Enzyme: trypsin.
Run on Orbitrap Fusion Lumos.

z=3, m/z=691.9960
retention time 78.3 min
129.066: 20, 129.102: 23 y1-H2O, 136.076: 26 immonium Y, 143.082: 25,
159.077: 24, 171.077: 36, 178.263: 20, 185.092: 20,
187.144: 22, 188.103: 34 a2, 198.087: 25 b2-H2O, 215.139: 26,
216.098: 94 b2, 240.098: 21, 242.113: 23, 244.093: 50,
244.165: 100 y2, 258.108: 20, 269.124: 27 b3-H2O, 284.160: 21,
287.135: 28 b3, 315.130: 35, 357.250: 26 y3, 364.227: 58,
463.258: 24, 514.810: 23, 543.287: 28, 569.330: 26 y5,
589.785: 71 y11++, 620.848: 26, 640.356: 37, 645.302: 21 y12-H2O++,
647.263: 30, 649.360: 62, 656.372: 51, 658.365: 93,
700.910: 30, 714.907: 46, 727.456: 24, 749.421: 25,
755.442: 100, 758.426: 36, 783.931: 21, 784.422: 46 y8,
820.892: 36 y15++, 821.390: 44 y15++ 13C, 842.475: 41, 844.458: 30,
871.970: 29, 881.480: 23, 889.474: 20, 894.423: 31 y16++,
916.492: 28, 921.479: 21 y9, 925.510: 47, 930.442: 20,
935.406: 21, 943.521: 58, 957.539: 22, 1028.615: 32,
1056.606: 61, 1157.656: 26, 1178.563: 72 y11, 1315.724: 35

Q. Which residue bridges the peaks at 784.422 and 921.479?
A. A difference of 137.057 is observed; it matches histidine (H), residue mass 137.059.

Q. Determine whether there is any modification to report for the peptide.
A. Yes, it bears carbamidomethylation on C10.

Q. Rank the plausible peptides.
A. NTAFGLYEPC(+57.02)HGSAPDLPK (near certain)